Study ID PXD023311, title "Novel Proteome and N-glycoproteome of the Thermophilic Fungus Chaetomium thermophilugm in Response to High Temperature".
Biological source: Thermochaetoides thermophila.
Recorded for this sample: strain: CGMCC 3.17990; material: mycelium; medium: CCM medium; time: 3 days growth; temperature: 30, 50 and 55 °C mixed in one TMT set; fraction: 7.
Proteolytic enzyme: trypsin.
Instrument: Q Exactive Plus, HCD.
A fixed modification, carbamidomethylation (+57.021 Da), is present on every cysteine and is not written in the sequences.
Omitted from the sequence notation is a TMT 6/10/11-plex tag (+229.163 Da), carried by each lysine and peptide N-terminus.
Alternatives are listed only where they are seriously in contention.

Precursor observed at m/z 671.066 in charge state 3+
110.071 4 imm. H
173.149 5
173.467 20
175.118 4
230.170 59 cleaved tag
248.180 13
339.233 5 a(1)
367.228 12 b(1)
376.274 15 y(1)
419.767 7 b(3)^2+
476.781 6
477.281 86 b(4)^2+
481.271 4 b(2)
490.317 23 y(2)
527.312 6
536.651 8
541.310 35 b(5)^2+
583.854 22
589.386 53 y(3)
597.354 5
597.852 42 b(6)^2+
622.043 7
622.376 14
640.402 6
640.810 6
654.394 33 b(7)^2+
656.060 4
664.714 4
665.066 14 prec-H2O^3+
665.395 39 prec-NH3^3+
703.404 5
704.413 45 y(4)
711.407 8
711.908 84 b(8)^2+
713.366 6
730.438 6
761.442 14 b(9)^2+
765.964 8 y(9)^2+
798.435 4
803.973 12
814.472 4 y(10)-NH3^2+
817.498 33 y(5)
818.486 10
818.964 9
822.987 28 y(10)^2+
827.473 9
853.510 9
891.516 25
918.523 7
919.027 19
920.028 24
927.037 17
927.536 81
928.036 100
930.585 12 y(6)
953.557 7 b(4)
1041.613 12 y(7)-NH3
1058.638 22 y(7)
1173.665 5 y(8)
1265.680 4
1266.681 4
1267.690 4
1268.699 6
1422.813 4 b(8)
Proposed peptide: HNKDQLLDVNK (confidence 99%)
Chemical formula: C80[13C]12H154N21[15N]3O25; Theoretical neutral mass: 2010.1831 Da; Explained intensity: 59%; Backbone bonds with an ion: 10 of 10; Order not shown by the fragments: none